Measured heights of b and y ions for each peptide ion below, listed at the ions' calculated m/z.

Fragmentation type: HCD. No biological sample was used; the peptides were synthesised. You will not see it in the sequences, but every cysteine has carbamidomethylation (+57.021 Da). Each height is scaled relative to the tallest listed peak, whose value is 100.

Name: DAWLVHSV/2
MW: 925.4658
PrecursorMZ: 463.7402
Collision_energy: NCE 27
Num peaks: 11
118.086 3 y1
187.071 34 b2
205.118 9 y2
342.177 85 y3
370.708 30 y6++
373.151 33 b3
441.246 60 y4
486.235 5 b4
554.330 100 y5
740.409 63 y6
811.446 1 y7

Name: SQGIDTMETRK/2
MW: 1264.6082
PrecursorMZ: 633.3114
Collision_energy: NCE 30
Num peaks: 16
147.113 8 y1
216.098 61 b2
273.119 45 b3
386.203 8 b4
404.262 16 y3
440.713 2 y7++
497.255 2 y8++
501.230 7 b5
525.766 45 y9++
533.304 15 y4
589.795 7 y10++
664.345 16 y5
765.392 43 y6
880.419 89 y7
993.503 17 y8
1050.525 100 y9

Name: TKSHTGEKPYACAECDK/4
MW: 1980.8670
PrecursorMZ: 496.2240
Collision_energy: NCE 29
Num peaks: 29
147.113 16 y1
227.624 15 b4++
230.150 10 b2
262.140 11 y2
278.148 23 b5++
377.193 5 b10+++
391.644 27 y6++
400.872 23 b11+++
422.170 26 y3
477.894 13 b13+++
510.218 16 y13+++
551.213 44 y4
555.905 8 y14+++
557.221 9 y9++
565.285 11 b10++
584.915 100 y15+++
600.804 22 b11++
612.594 13 b16+++
622.250 84 y5
627.614 52 y16+++
680.819 10 b12++
685.789 10 y11++
714.300 56 y12++
716.338 8 b13++
764.824 30 y13++
780.859 15 b14++
782.281 49 y6
853.318 16 y7
1113.434 12 y9

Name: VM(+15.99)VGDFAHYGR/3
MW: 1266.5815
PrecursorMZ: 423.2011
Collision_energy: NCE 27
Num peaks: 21
175.119 5 y1
232.140 16 y2
247.111 34 b2
266.635 25 y4++
302.154 13 y5++
346.180 3 b3
375.688 29 y6++
395.204 50 y3
433.201 14 y7++
437.200 1 b8++
461.712 83 y8++
511.246 100 y9++
518.228 3 b5
532.263 49 y4
584.764 34 y10++
603.300 30 y5
665.296 1 b6
750.368 18 y6
865.395 10 y7
922.417 38 y8
1021.485 3 y9

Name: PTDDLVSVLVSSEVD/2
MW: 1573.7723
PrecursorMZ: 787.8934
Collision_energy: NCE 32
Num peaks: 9
134.045 44 y1
233.113 90 y2
314.135 43 b3
429.162 92 b4
542.246 100 b5
641.314 88 b6
728.346 37 b7
827.415 54 b8
940.499 60 b9

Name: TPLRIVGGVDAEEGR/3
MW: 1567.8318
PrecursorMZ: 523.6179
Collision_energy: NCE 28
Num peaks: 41
175.119 2 y1
181.095 1 y3++
199.108 5 b2
232.140 12 y2
234.650 2 b4++
245.616 1 y4++
281.135 6 y5++
291.192 5 b5++
312.192 1 b3
338.648 8 y6++
340.726 6 b6++
361.183 24 y3
369.237 4 b7++
388.183 4 y7++
397.748 11 b8++
416.693 1 y8++
445.204 1 y9++
447.282 7 b9++
468.293 5 b4
494.738 1 y10++
504.795 26 b10++
540.314 4 b11++
561.263 45 y5
581.377 12 b5
604.835 2 b12++
629.331 7 y12++
669.357 1 b13++
676.290 100 y6
680.445 15 b6
685.873 35 y13++
734.399 31 y14++
737.467 8 b7
775.358 4 y7
794.488 50 b8
832.380 4 y8
889.401 23 y9
893.557 16 b9
988.469 1 y10
1008.584 7 b10
1079.621 2 b11
1101.553 1 y11

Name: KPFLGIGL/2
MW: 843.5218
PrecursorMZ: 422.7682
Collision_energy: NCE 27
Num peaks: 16
132.102 53 y1
189.123 100 y2
226.155 10 b2
272.168 1 b5++
302.207 3 y3
328.710 1 b6++
357.221 1 b7++
359.229 2 y4
373.223 6 b3
472.313 1 y5
486.307 11 b4
543.329 49 b5
619.381 1 y6
656.413 96 b6
713.434 55 b7
716.434 1 y7

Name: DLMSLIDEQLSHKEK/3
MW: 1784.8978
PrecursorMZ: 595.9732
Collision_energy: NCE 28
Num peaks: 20
147.113 3 y1
229.118 31 b2
276.155 2 y2
360.159 5 b3
404.250 2 y3
447.191 2 b4
499.767 3 y8++
541.309 1 y4
557.280 7 y9++
560.275 2 b5
613.822 18 y10++
628.341 3 y5
670.364 16 y11++
713.880 80 y12++
741.425 2 y6
779.401 100 y13++
869.484 1 y7
998.527 2 y8
1113.553 3 y9
1226.638 1 y10

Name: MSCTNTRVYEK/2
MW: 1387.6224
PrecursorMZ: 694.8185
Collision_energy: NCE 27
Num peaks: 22
147.113 56 y1
219.080 20 b2
276.155 31 y2
379.110 7 b3
426.179 5 b7++
439.219 26 y3
475.713 7 b8++
480.158 5 b4
538.287 8 y4
557.244 5 b9++
585.782 78 y9++
621.766 14 b10++
629.298 100 y10++
795.436 15 y6
851.350 12 b7
909.479 25 y7
950.418 27 b8
1010.527 41 y8
1113.482 50 b9
1170.557 27 y9
1242.524 63 b10
1257.589 20 y10